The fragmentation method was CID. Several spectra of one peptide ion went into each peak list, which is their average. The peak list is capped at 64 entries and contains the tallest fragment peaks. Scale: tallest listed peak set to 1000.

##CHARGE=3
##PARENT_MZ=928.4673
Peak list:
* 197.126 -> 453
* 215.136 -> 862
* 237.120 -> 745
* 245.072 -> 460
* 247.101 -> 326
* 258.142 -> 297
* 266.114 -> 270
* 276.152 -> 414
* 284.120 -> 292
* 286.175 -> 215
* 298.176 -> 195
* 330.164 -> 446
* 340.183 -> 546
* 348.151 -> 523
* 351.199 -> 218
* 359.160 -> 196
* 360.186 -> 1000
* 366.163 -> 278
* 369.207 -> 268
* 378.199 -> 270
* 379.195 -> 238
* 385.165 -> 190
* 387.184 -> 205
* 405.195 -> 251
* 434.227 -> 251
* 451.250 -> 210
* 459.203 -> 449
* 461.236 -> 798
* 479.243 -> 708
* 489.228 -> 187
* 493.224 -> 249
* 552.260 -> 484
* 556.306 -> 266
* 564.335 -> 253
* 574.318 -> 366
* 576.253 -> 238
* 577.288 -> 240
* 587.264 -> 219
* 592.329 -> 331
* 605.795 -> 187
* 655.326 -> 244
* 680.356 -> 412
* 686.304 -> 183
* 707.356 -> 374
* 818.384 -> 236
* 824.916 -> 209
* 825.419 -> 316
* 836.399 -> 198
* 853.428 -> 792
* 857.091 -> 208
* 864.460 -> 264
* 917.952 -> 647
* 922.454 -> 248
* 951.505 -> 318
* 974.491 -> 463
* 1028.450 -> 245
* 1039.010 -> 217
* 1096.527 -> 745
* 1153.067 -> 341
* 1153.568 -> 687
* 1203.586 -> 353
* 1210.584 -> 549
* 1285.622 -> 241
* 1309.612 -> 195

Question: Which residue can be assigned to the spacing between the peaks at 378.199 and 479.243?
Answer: The interval measures 101.044 and matches threonine (T), residue mass 101.048.

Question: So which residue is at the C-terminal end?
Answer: Lysine, K.

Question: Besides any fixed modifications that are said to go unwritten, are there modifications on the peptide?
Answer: No modification to report.

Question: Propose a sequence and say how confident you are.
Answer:
  LTYTLDEIEGPLEVGSDGTLKFEEK [99%]

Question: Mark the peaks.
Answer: b2-H2O+ at 197.126; b2+ at 215.136; internal DE at 245.072; y2-H2O+ at 258.142; internal EGP-H2O at 266.114; y2+ at 276.152; internal EGP at 284.120; internal TLD at 330.164; internal PLE at 340.183; internal TYT-H2O at 348.151; b3-H2O+ at 360.186; internal TYT at 366.163; b3+ at 378.199; y3-H2O+ at 387.184; y3+ at 405.195; a4+ at 451.250; internal TLDE at 459.203; b4-H2O+ at 461.236; b4+ at 479.243; internal YTLD at 493.224; y4+ at 552.260; a5+ at 564.335; b5-H2O+ at 574.318; y10++ at 577.288; b5+ at 592.329; y11++ at 605.795; y12++ at 655.326; y5+ at 680.356; b6+ at 707.356; b7-H2O+ at 818.384; y15++ at 824.916; y15++ iso1 at 825.419; b7+ at 836.399; y16++ at 853.428; y23+++ at 857.091; y17++ at 917.952; precursor-H2O+++ at 922.454; y8+ at 951.505; y18++ at 974.491; y19++ at 1039.010; y20++ at 1096.527; y21++ at 1153.067; y10+ at 1153.568; y22++ at 1203.586; y11+ at 1210.584